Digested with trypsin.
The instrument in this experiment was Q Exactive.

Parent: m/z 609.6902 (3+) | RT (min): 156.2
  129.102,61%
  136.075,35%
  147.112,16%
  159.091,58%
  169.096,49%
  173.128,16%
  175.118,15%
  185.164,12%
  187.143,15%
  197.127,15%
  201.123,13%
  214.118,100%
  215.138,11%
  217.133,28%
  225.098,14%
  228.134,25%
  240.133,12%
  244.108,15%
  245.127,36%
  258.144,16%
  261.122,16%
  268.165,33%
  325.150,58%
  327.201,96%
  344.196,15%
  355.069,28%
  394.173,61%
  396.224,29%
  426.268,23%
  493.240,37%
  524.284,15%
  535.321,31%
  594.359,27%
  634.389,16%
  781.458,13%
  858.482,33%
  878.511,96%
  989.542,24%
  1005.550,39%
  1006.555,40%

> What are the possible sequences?
VNLVPAVQQPFVGLAFK, 0.99

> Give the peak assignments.
y1-H2O at 129.102, y1 at 147.112, b2 at 214.118, y5^2 at 268.165, b3 at 327.201, PFV internal at 344.196, PAVQ internal at 396.224, b4 at 426.268, PAVQQ internal at 524.284, y5 at 535.321, b6 at 594.359, y6 at 634.389, y7 at 781.458, y8 at 878.511, y9-NH3 at 989.542

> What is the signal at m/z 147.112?
It is y1 at m/z 147.112: the last residue (K), charge 1+.